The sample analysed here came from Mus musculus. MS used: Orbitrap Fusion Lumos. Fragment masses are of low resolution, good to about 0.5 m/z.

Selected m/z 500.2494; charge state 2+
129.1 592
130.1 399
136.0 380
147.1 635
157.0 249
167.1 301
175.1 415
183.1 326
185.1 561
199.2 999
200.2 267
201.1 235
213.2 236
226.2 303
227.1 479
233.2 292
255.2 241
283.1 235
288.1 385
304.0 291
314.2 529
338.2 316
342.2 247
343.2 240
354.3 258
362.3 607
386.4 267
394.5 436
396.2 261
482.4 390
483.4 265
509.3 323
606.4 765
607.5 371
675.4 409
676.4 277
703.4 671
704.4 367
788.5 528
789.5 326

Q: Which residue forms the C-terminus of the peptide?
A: Residue: lysine (K).

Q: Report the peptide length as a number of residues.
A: Number of residues: 8.

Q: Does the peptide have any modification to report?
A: Yes. Mods: phosphorylation on S3.

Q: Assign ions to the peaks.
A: 147.1 = y1, 362.3 = y3, 509.3 = y4, 255.2 = y4++, 606.4 = y5, 304.0 = y5++, 227.1 = b2, 129.1 = y1-H2O, 675.4 = y6-H3PO4, 788.5 = y7-H3PO4, 199.2 = a2, 607.5 = y5 13C, 789.5 = y7-H3PO4 13C

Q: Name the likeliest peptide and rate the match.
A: ILS(ph)PFSQK
Probability correct: 0.99
Close rivals: nothing close

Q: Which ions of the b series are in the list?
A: b2.